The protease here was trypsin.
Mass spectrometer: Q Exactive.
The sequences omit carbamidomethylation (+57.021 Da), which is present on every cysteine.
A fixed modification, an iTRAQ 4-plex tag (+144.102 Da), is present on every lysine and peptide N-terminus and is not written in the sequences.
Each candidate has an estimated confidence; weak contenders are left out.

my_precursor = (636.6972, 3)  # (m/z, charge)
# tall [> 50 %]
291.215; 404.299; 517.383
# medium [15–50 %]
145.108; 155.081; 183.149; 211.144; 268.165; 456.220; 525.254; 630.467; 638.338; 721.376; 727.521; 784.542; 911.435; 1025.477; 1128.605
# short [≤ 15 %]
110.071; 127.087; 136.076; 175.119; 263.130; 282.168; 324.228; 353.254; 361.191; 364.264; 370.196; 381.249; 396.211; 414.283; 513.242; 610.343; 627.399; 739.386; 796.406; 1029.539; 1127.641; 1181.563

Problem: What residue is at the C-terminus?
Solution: That is lysine (K).

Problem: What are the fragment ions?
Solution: 291.215 (y1 +K), 404.299 (y2 +L), 517.383 (y3 +I), 630.467 (y4 +L), 727.521 (y5 +P), 364.264 (y5^2+), 784.542 (y6 +G), 282.168 (b1 +H), 396.211 (b2 +N), 525.254 (b3 +E), 263.130 (b3^2+), 638.338 (b4 +L), 739.386 (b5 +T), 370.196 (b5^2+), 796.406 (b6 +G), 911.435 (b7 +D), 456.220 (b7^2+), 1025.477 (b8 +N), 513.242 (b8^2+), 1181.563 (b10 +VG), 721.376 (b5-H2O), 361.191 (b5-H2O^2+), 610.343 (a4), 127.087 (int. GP-CO), 155.081 (int. GP), 183.149 (int. PL-CO), 211.144 (int. PL), 268.165 (int. GPL), 324.228 (int. PLI), 381.249 (int. GPLI), 110.071 (immonium H), 145.108 (whole tag)

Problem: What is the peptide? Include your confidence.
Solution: HNELTGDNVGPLILK - 0.99